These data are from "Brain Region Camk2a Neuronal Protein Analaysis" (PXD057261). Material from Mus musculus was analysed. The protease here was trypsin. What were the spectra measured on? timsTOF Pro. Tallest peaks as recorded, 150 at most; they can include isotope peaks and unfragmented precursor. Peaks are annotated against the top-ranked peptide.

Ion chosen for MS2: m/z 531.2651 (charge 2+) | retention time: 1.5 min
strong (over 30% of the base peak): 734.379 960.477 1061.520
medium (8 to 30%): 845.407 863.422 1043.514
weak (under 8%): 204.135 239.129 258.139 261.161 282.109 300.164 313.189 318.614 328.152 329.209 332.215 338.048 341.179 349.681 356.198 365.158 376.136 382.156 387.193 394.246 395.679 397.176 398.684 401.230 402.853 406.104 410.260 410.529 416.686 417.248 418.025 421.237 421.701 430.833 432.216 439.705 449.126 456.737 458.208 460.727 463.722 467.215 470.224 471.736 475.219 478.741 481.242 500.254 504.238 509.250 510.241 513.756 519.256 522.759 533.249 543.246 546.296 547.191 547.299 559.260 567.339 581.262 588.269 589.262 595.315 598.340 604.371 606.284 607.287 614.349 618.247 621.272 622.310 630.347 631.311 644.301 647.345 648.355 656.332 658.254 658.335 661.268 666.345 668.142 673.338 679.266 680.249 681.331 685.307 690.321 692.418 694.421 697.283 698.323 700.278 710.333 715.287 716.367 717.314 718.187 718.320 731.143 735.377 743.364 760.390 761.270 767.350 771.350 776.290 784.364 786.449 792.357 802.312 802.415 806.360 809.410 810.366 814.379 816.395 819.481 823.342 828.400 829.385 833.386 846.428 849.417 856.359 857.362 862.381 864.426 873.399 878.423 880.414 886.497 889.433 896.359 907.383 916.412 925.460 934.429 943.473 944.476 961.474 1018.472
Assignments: b3+ (328.152), b4-H2O+ (397.176), y7++ (432.216), b8++ (458.208), y8-H2O++ (471.736), precursor-NH3++ (522.759), y4+ (546.296), y4+ M+1 (547.299), y5+ (647.345), y6-H2O+ (716.367), y6+ (734.379), y6+ M+1 (735.377), y7-H2O+ (845.407), y7+ (863.422), y7+ M+1 (864.426), y8+ (960.477), y8+ M+1 (961.474), precursor+ (1061.520)
Matches:
#1 TPESTENRK 0.99
PTMs: none; Chemical formula: C42H72N14O18; Calculated mass: 1060.5149 Da; Mass error: +0.7 ppm; Explained intensity: 64%; Bonds covered: 6 of 8; Protein match: Protein PRRC2C (Prrc2c, Q3TLH4); Location: 358-366; Stretches of unproven order: E6-R8